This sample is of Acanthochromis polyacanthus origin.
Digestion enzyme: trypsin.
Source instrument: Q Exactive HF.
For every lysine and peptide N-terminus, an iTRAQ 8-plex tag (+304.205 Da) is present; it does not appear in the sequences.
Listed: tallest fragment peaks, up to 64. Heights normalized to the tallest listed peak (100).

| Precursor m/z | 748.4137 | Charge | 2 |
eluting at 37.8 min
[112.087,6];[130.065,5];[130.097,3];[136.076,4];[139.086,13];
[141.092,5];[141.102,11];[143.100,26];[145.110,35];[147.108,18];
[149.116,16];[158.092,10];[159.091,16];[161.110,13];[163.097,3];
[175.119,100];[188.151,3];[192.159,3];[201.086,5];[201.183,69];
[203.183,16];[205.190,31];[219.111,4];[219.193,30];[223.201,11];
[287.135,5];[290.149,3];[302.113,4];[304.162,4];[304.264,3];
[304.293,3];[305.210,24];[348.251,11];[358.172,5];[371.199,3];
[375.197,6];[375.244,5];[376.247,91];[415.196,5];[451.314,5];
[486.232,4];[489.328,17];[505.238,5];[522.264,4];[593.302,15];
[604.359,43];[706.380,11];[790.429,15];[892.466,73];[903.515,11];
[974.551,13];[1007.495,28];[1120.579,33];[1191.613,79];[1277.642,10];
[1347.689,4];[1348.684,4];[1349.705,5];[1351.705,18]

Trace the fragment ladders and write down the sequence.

Precursor m/z = 748.4137, charge = 2+, neutral mass = 1494.813 Da.

From the C-terminus, the y series, with water plus one proton (19.018) as its origin:
y1 175.119: +156.101 = R
y2 304.162: +129.043 = E
y3 375.197: +71.035 = A
y4 522.264: +147.067 = F
y5 593.302: +71.038 = A
y6 706.380: +113.078 = L/I
y7 892.466: +186.086 = W
y8 1007.495: +115.029 = D
y9 1120.579: +113.084 = L/I
From the final y ion to the full peptide (MH+): 375.24 = A with the terminal +304.21

b series from the N-terminal end, starting value H+ (1.007):
b1 376.247: +375.240 = A with the terminal +304.21
b2 489.328: +113.081 = L/I
b3 604.359: +115.031 = D
b4 790.429: +186.070 = W
b5 903.515: +113.086 = L/I
b6 974.551: +71.036 = A

It matches AIDWLAFAER, which is 1494.814 Da by calculation. Caveat: nothing in these steps tells L from I.

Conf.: 0.99
Interpreted peaks:
175.12: y1+
376.25: b1+
892.47: y7+
604.36: b3+
1120.58: y9+
1007.50: y8+
305.21: tag ion
489.33: b2+
159.09: imm(W)
790.43: b4+
593.30: y5+
974.55: b6+
706.38: y6+
903.52: b5+
348.25: a1+
158.09: y1-NH3+
375.20: y3+
112.09: imm(R-NH3)
358.17: y3-NH3+
505.24: y4-NH3+
415.20: int IDW
287.14: y2-NH3+
201.09: int AE
522.26: y4+
486.23: int DWLA
302.11: int DW
304.16: y2+
219.11: int AF
290.15: int AFA